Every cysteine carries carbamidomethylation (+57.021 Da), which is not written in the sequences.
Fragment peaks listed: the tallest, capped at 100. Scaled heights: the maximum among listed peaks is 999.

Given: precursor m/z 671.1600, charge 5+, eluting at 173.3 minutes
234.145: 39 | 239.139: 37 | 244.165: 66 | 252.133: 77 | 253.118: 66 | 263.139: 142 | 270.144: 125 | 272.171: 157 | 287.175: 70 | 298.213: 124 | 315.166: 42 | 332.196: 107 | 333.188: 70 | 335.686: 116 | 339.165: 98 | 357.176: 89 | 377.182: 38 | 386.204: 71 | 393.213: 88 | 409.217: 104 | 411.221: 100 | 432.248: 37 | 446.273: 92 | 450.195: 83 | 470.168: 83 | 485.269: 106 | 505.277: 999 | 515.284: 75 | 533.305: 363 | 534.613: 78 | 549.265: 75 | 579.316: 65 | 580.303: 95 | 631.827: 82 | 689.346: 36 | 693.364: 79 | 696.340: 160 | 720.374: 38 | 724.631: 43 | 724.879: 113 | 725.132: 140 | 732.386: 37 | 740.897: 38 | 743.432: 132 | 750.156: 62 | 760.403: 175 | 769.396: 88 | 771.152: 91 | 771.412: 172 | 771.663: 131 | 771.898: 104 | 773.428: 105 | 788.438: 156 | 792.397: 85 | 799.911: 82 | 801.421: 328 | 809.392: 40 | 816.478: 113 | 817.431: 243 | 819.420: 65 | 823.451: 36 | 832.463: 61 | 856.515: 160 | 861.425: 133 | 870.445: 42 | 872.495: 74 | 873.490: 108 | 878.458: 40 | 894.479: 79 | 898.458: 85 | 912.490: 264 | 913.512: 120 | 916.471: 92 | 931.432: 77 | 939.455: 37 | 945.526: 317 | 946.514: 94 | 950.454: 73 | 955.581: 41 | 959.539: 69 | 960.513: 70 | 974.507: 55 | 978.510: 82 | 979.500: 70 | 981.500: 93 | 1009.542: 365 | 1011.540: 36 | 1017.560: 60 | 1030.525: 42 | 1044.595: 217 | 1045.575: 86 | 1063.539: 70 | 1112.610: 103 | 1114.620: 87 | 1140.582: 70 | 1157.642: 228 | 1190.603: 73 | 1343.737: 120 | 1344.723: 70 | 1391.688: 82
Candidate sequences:
1. [+43.0058]-LNSVQSSERPLFLVHPIEGSTTVFHSLASR	probable, 90%
Modifications: carbamylation on the N-terminus | Formula: C148H235N43O46 | Monoisotopic mass: 3350.7371 Da | Mass error: +7.9 ppm | Explained intensity: 21% | From protein: Fatty acid synthase (FASN, P49327) | Protein positions: 2234-2263 | Species: Homo sapiens | Measured neutral mass: 3350.764 Da | Stretches of unproven order: L1-V14, P16-I17, G19-T21, T22-V23, A28-R30
Annotated peaks:
333.188,y3
446.273,y4
533.305,y5
335.686,y6 2+
817.431,y7
409.217,y7 2+
1017.560,y9
631.827,y12 2+
1391.688,y13
696.340,y13 2+
801.421,y15 2+
534.613,y15 3+
580.303,y16 3+
1045.575,b18 2+
515.284,y5-H2O
792.397,y15-H2O 2+
861.425,y16-NH3 2+
315.166,int SVQ

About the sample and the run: Organism(s): Homo sapiens. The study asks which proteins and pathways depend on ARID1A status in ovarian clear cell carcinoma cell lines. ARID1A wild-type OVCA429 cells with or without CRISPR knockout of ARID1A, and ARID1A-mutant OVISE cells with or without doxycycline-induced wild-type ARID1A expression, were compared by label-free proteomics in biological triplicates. Experimental condition: strain: OVISE; material: cultured cells; genotype: ARID1A mutant with tet-inducible wild-type ARID1A; treatment: vehicle (DMSO); time: 96 h; medium: RPMI 1640 with 10% fetal calf serum. The proteins had been digested by trypsin. The spectra were recorded with HCD fragmentation.